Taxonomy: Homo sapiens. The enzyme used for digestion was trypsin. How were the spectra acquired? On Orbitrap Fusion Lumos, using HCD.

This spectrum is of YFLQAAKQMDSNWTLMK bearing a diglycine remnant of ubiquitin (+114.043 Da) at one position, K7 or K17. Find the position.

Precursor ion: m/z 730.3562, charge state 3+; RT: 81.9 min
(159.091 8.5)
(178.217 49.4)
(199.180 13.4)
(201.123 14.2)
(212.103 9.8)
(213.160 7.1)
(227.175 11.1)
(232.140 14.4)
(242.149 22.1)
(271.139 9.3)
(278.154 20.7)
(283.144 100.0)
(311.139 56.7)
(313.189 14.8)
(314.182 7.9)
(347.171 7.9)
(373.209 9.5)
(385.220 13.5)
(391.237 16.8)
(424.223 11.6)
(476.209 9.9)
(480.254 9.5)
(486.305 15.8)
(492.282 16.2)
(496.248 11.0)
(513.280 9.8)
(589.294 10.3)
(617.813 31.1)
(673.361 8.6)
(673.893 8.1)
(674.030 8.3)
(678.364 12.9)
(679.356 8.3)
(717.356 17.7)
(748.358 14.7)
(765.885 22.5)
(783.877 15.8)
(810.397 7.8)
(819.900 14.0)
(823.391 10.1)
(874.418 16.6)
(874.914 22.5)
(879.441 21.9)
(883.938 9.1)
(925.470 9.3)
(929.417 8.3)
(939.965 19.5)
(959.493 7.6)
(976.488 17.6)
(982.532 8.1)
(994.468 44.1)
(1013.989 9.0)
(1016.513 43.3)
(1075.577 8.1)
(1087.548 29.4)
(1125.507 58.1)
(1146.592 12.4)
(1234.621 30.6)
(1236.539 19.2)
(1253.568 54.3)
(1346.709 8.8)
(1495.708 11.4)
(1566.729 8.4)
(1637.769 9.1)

The observation of y8 at 994.468, y9 at 1125.507 and y10 at 1253.568 is consistent with K7 and inconsistent with K17. The site turns out to be K7: YFLQAAK[+114.0429]QMDSNWTLMK.

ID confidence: very strong, 99%
Fragment ions:
283.14  a2
1125.51  y9
311.14  b2
1253.57  y10
994.47  y8
874.91  y14-17^2
242.15  int LQ
879.44  y7
278.15  y2
939.97  y15^2
1236.54  y10-17
391.24  y3
874.42  y14-18^2
492.28  y4
783.88  y12^2
313.19  int LQA
748.36  y11^2
385.22  int AAK[+114.0429]
678.36  y5
424.22  b3
1495.71  y11
589.29  b9-18^2
513.28  int QAAK[+114.0429]
271.14  int QAA
1637.77  y13
159.09  Imm-W
1566.73  y12
314.18  int AK[+114.0429]
810.40  y13-18^2